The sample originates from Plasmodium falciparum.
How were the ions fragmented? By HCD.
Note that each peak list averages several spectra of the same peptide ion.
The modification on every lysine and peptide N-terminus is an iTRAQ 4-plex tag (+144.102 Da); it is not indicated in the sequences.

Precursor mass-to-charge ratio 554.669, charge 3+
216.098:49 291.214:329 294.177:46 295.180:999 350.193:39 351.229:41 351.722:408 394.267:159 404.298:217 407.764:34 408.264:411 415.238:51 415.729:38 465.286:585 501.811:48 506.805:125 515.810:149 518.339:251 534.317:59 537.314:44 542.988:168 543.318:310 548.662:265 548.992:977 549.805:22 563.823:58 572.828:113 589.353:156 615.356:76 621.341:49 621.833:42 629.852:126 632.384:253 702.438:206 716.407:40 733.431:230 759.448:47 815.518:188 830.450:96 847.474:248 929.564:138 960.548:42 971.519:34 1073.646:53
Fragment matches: 291.214 [y1], 404.298 [y2], 518.339 [y3], 632.384 [y4], 733.431 [y5], 847.474 [y6], 960.548 [y7], 1073.646 [y8], 589.353 [b3], 295.180 [b3++], 702.438 [b4], 351.722 [b4++], 815.518 [b5], 408.264 [b5++], 929.564 [b6], 465.286 [b6++], 515.810 [b7++], 572.828 [b8++], 629.852 [b9++], 615.356 [y4-NH3], 716.407 [y5-NH3], 830.450 [y6-NH3], 415.238 [y6-H2O++], 415.729 [y6-NH3++], 506.805 [b7-H2O++], 563.823 [b8-H2O++], 621.341 [b9-NH3++], 548.662 [precursor-H2O+++], 548.992 [precursor-NH3+++], 216.098 [int. NT], 621.833 [b9-NH3++ M+1]
Proposed peptide: KGDILNTNNLK
P(correct): 99%
Mods: only the fixed ones | Calculated monoisotopic mass: 1660.9837 Da | Explained intensity: 87% | Residues the ladder does not order: K1-D3